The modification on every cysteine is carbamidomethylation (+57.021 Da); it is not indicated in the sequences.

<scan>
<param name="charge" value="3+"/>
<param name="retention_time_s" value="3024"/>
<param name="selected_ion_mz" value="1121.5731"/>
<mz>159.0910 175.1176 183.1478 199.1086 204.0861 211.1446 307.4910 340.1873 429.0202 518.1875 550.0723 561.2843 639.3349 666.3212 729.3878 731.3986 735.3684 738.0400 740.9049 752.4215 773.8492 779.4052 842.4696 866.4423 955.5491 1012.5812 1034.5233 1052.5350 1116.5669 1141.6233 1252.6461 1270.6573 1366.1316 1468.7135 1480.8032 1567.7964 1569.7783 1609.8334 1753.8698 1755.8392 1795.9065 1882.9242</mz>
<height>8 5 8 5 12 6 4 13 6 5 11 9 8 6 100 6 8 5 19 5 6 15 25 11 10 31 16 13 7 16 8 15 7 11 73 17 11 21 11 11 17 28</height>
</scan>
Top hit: LHQDTAISSVSITDVWEPLEEGLLPVEQTR - 0.70; or LHQDTAISSVSITDVWEPIEEGLLPVEQTR - 0.30
The I/L forms fit the peaks equally well.
Observed mass: 3361.697 Da
Fragment annotation (first sequence): {"y6": 729.3878, "y13": 1480.8032, "y9": 1012.5812, "b17": 1882.9242, "y7": 842.4696, "y14": 1609.8334, "y13²⁺": 740.9049, "y15": 1795.9065, "b15": 1567.7964, "b10-H2O": 1034.5233, "y10": 1141.6233, "b7": 779.4052, "y11": 1270.6573, "int EPL": 340.1873, "b10": 1052.5350, "b8": 866.4423, "b16": 1753.8698, "b14": 1468.7135, "y8": 955.5491, "b11-H2O²⁺": 561.2843, "W immonium": 159.0910, "b12": 1252.6461, "int PL-CO": 183.1478, "int PLEEGL": 639.3349, "b6": 666.3212, "int PL": 211.1446, "y1": 175.1176}

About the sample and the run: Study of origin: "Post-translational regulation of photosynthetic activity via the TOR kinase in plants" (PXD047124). Derived from Nicotiana benthamiana. Experimental condition: material: leaf. The proteins were cleaved with trypsin. Acquisition details: instrument Q Exactive, fragmentation HCD.